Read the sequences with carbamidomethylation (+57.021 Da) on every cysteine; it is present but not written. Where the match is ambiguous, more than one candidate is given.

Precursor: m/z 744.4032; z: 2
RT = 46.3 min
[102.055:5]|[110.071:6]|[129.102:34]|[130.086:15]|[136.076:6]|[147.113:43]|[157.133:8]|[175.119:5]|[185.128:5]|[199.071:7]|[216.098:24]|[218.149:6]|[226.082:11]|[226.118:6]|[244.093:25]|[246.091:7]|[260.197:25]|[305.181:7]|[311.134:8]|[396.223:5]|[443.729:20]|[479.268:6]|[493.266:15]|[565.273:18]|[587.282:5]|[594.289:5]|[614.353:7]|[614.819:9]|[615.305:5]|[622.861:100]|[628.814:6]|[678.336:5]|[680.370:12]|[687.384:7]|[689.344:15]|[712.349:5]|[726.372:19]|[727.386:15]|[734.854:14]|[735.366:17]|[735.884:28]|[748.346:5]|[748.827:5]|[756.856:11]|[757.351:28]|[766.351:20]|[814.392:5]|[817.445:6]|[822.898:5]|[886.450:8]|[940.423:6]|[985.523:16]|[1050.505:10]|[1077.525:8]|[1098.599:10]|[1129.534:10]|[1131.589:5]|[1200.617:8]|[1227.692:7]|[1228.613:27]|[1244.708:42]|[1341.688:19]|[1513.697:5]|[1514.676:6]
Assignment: NEPATFRANQVIK - good, 90%
Modified residues: none; Elemental formula: C65H106N20O20; Calculated monoisotopic mass: 1486.7892 Da; Matched intensity: 52%; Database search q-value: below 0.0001
Ions assigned: 147.113 -> y1, 260.197 -> y2, 1244.708 -> y11, 622.861 -> y11(2+), 687.384 -> y12(2+), 244.093 -> b2, 1129.534 -> b10, 565.273 -> b10(2+), 1228.613 -> b11, 1341.688 -> b12, 129.102 -> y1-H2O, 130.086 -> y1-NH3, 1227.692 -> y11-NH3, 226.082 -> b2-H2O, 216.098 -> a2, 1200.617 -> a11, 735.884 -> precursor-NH3(2+), 102.055 -> imm. E

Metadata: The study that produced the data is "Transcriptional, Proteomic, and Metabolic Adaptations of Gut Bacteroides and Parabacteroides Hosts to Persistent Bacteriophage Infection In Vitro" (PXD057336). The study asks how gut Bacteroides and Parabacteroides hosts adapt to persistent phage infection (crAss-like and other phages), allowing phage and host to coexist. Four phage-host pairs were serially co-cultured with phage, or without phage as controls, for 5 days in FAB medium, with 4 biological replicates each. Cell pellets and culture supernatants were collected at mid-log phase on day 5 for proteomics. The proteins underwent trypsin digestion. Spectra were acquired by HCD fragmentation; the instrument was Orbitrap Exploris 480.